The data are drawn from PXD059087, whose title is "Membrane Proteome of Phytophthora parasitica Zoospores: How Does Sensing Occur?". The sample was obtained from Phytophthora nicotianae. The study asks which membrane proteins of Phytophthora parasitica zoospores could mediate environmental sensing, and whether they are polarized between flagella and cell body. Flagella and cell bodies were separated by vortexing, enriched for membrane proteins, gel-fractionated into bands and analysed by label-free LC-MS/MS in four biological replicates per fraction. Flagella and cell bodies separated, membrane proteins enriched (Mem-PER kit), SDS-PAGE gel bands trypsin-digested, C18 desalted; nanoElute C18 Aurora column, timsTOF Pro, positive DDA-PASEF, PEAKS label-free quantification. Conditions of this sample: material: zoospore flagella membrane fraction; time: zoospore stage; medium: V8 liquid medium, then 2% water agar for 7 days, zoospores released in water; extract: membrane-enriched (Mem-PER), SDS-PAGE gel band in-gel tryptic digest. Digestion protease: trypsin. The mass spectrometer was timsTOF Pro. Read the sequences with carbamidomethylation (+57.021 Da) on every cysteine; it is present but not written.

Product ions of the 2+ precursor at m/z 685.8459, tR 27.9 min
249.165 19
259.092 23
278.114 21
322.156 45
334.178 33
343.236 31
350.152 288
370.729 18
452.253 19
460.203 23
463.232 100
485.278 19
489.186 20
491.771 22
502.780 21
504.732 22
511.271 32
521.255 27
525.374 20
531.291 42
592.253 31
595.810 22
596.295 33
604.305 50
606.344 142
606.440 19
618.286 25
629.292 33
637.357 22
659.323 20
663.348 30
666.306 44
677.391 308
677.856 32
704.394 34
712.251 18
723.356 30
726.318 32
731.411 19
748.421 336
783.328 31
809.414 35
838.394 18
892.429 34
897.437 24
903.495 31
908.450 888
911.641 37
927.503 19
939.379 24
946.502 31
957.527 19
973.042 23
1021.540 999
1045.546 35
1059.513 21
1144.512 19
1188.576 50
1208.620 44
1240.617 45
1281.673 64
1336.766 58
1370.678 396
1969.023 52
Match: YWLCAATTSGIK (prob. 0.99)
Modified residues: only the fixed ones
Matched intensity: 70%
Cleavages seen: 6 of 11
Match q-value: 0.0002
Neutral mass: 1369.677 Da
Marked peaks: 322.156 a2, 350.152 b2, 460.203 internal-WLC, 463.232 b3, 511.271 y10 2+, 604.305 y11 2+, 606.344 y6, 677.391 y7, 748.421 y8, 908.450 y9, 1021.540 y10, 1370.678 prec